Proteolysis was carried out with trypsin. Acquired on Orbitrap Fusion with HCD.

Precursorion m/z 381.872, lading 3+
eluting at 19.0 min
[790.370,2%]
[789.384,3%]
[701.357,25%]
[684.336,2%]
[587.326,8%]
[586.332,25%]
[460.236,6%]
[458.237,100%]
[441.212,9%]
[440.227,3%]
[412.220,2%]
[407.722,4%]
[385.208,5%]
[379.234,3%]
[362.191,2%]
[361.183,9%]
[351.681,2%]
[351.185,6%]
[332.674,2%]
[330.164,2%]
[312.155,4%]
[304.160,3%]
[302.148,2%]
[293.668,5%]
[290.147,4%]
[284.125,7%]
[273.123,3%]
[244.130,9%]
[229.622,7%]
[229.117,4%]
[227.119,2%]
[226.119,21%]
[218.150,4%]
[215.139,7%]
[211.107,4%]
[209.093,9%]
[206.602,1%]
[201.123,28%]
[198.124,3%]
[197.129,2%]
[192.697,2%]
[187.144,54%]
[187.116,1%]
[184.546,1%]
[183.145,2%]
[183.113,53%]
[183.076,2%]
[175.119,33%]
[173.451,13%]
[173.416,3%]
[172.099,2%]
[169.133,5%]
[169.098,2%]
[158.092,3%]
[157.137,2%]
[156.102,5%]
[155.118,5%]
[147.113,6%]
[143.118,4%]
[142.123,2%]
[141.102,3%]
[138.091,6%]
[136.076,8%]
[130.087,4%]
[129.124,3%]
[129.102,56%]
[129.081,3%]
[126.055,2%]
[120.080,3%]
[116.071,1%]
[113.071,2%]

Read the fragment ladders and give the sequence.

The precursor ion at m/z 381.872 carries charge 3+, so its neutral mass is 1142.594 Da.

y-ion series, C-terminus onward, starting at 19.018 (water plus a proton):
y1 175.119: +156.101 = R
y2 290.147: +115.028 = D
y3 361.183: +71.036 = A
y4 458.237: +97.054 = P
y5 586.332: +128.095 = K
y6 701.357: +115.025 = D
From the last y ion to the whole peptide (MH+): 442.24 = a stretch of undetermined residues

Start at 1.007 (a proton) and follow the b series from the N-terminus:
b2 229.117: +228.110 = tentatively D + L/I, or E + V, or M + P, order unknown
b3 330.164: +101.047 = T

The complement of y 701.357 lies 113.09 from b 330.164: L/I

Result: [gap 228.110]TLDKPADR, incomplete where a mass is shown. Each L may be isoleucine.

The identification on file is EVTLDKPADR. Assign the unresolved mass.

The gap of 228.110 is EV, calculated 228.111.
Whole peptide: calculated 1142.593 Da, measured 1142.594.

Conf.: 99%
Annotation: [(175.119, "y1 +R"), (290.147, "y2 +D"), (361.183, "y3 +A"), (458.237, "y4 +P"), (229.622, "y4^2"), (586.332, "y5 +K"), (293.668, "y5^2"), (701.357, "y6 +D"), (351.185, "y6^2"), (407.722, "y7^2 +L"), (229.117, "b2 +EV"), (330.164, "b3 +T"), (158.092, "y1-17"), (273.123, "y2-17"), (440.227, "y4-18"), (441.212, "y4-17"), (684.336, "y6-17"), (211.107, "b2-18"), (312.155, "b3-18"), (201.123, "a2"), (141.102, "internal PA-28"), (169.098, "internal PA"), (187.144, "internal TL-28"), (197.129, "internal TL-18"), (215.139, "internal TL"), (244.130, "internal DK"), (284.125, "internal PAD"), (412.220, "internal DKPA")]